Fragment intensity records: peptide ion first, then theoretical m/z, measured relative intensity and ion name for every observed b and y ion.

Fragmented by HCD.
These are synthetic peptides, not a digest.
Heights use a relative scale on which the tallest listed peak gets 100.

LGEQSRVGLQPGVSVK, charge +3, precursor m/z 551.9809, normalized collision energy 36
147.113:32 y1;
171.113:26 b2;
246.181:16 y2;
293.682:12 y6²⁺;
300.155:6 b3;
333.213:39 y3;
414.222:4 b8²⁺;
432.282:6 y4;
470.764:2 b9²⁺;
489.303:13 y5;
570.348:3 y11²⁺;
586.356:100 y6;
613.864:18 y12²⁺;
671.347:5 b6;
677.894:21 y13²⁺;
742.415:21 y14²⁺;
770.416:11 b7;
770.926:88 y15²⁺;
827.437:27 b8;
884.520:5 y9;
940.521:18 b9;
983.588:4 y10;
1068.580:10 b10

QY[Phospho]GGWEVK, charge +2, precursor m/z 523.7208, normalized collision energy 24
147.113:69 y1;
246.181:100 y2;
372.096:20 b2;
375.224:52 y3;
429.117:1 b3;
486.138:3 b4;
561.303:18 y4;
618.325:13 y5;
672.218:4 b5;
675.346:60 y6;
801.260:20 b6;
900.329:8 b7;
918.376:17 y7

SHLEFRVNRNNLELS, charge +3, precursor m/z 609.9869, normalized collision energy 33
106.050:8 y1;
110.071:10 Imm-H;
219.134:9 y2;
225.098:68 b2;
338.182:10 b3;
467.225:3 b4;
575.304:8 y5;
607.834:2 y10²⁺;
627.329:2 b10²⁺;
681.368:21 y11²⁺;
684.350:5 b11²⁺;
740.892:6 b12²⁺;
745.889:28 y12²⁺;
802.431:100 y13²⁺;
805.413:47 b13²⁺;
861.955:5 b14²⁺;
870.961:2 y14²⁺;
1058.559:2 y9

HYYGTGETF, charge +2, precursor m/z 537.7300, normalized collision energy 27
166.086:84 y1;
267.134:63 y2;
301.130:21 b2;
396.177:2 y3;
404.667:3 b7²⁺;
455.190:13 b8²⁺;
464.193:8 b3;
521.214:5 b4;
622.262:14 b5;
679.283:22 b6;
808.326:100 b7;
909.374:50 b8

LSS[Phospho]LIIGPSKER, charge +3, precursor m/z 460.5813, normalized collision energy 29
175.119:8 y1;
201.123:18 b2;
304.162:4 y2;
308.674:12 y5²⁺;
337.185:27 y6²⁺;
368.122:4 b3;
393.727:30 y7²⁺;
432.257:5 y3;
450.269:24 y8²⁺;
481.206:4 b4;
506.811:6 y9²⁺;
519.289:11 y4;
616.341:35 y5;
633.826:4 y11²⁺;
673.363:100 y6;
786.447:65 y7;
899.531:12 y8

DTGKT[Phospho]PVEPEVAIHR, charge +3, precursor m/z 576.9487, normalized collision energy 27
175.119:8 y1;
217.082:22 b2;
298.187:6 y5²⁺;
312.178:9 y2;
390.170:5 b7²⁺;
411.235:100 y7²⁺;
425.262:14 y3;
454.692:3 b8²⁺;
475.756:9 y8²⁺;
496.299:32 y4;
573.817:5 y10²⁺;
583.212:5 b5;
595.367:32 y5;
664.324:6 y11²⁺;
724.410:11 y6;
728.371:4 y12²⁺;
756.882:22 y13²⁺;
779.333:16 b7;
821.463:67 y7;
908.376:23 b8;
950.505:11 y8;
1134.471:6 b10;
1146.627:4 y10

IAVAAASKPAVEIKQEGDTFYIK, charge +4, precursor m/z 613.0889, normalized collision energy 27
147.113:4 y1;
185.128:54 b2;
260.197:4 y2;
284.197:12 b3;
355.234:4 b4;
423.260:3 y3;
426.271:1 b5;
550.767:3 y9²⁺;
579.973:7 y15³⁺;
614.814:6 y10²⁺;
622.672:1 y16³⁺;
651.682:4 y17³⁺;
671.356:15 y11²⁺;
675.361:18 y18³⁺;
676.365:6 b20³⁺;
699.041:56 y19³⁺;
722.720:90 y20³⁺;
755.742:100 y21³⁺;
779.421:56 y22³⁺;
785.412:1 y13²⁺;
820.930:1 y14²⁺;
843.425:7 y7;
869.457:31 y15²⁺;
933.504:3 y16²⁺;
972.467:6 y8;
977.020:7 y17²⁺;
1012.539:6 y18²⁺;
1014.044:1 b20²⁺;
1048.057:6 y19²⁺;
1100.526:8 y9;
1228.621:1 y10

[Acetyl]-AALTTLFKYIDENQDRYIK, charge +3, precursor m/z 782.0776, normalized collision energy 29
147.113:25 y1;
185.092:53 b2;
260.197:7 y2;
290.184:10 y4²⁺;
298.176:80 b3;
399.224:19 b4;
468.749:10 y7²⁺;
533.270:11 y8²⁺;
579.361:13 y4;
792.904:16 y12²⁺;
866.439:35 y13²⁺;
922.981:58 y14²⁺;
973.505:93 y15²⁺;
1024.028:100 y16²⁺;
1065.532:16 y8;
1080.570:21 y17²⁺;
1099.560:10 b18²⁺;
1180.559:15 y9;
1293.643:12 y10;
1456.707:13 y11

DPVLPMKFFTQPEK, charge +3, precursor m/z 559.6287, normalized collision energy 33
147.113:13 y1;
213.087:30 b2;
276.155:3 y2;
312.155:55 b3;
373.208:55 y3;
425.239:12 b4;
501.267:3 y4;
512.777:14 y8²⁺;
522.292:2 b5;
578.297:9 y9²⁺;
602.314:18 y5;
626.823:100 y10²⁺;
653.333:2 b6;
683.365:37 y11²⁺;
732.900:9 y12²⁺;
749.383:26 y6;
781.428:2 b7;
896.451:39 y7;
1024.546:20 y8;
1155.587:9 y9;
1252.639:9 y10

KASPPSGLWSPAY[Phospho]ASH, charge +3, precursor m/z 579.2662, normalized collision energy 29
156.077:9 y1;
200.139:2 b2;
243.109:2 y2;
287.171:4 b3;
314.146:3 y3;
363.136:94 y6²⁺;
369.711:4 b8²⁺;
406.652:27 y7²⁺;
462.751:9 b9²⁺;
499.692:2 y8²⁺;
506.267:10 b10²⁺;
557.176:13 y4;
625.330:23 b7;
628.213:16 y5;
725.265:100 y6;
738.414:61 b8;
812.297:42 y7;
924.494:21 b9;
998.377:10 y8;
1011.526:17 b10

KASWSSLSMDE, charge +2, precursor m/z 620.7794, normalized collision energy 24
148.060:41 y1;
200.139:5 b2;
263.087:100 y2;
287.171:5 b3;
394.128:17 y3;
424.219:5 b8²⁺;
473.251:13 b4;
481.160:18 y4;
489.739:1 b9²⁺;
547.253:12 b10²⁺;
560.283:9 b5;
594.244:5 y5;
647.315:7 b6;
681.276:4 y6;
760.399:38 b7;
768.308:5 y7;
847.431:34 b8;
954.387:2 y8;
978.471:42 b9;
1093.498:34 b10

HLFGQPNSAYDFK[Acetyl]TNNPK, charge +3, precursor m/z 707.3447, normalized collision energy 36
147.113:12 y1;
244.166:38 y2;
251.150:51 b2;
358.208:11 y3;
398.219:13 b3;
441.217:13 b8²⁺;
455.240:19 b4;
573.299:45 y5;
583.299:100 b5;
743.405:30 y6;
794.394:8 b7;
881.426:7 b8;
890.473:25 y7;
935.442:4 y16²⁺;
952.464:18 b9;
1005.500:34 y8;
1115.527:3 b10;
1168.563:23 y9;
1230.554:4 b11

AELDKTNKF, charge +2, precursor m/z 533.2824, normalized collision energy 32
166.086:18 y1;
201.087:100 b2;
294.181:12 y2;
314.171:7 b3;
319.187:3 y5²⁺;
376.701:5 y6²⁺;
408.224:8 y3;
429.198:6 b4;
433.243:42 y7²⁺;
450.743:3 b8²⁺;
497.764:18 y8²⁺;
509.272:13 y4;
557.293:4 b5;
637.367:23 y5;
658.341:6 b6;
752.394:46 y6;
772.384:9 b7;
865.478:62 y7;
900.479:5 b8;
994.520:5 y8

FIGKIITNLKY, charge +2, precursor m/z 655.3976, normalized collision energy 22
182.081:13 y1;
261.160:37 b2;
310.176:39 y2;
318.181:5 b3;
423.260:7 y3;
446.276:19 b4;
525.321:87 y9²⁺;
537.303:10 y4;
559.360:28 b5;
564.861:83 b10²⁺;
581.863:21 y10²⁺;
638.351:30 y5;
672.444:31 b6;
751.435:34 y6;
773.492:10 b7;
864.519:50 y7;
887.535:20 b8;
992.614:5 y8;
1000.619:100 b9;
1049.635:68 y9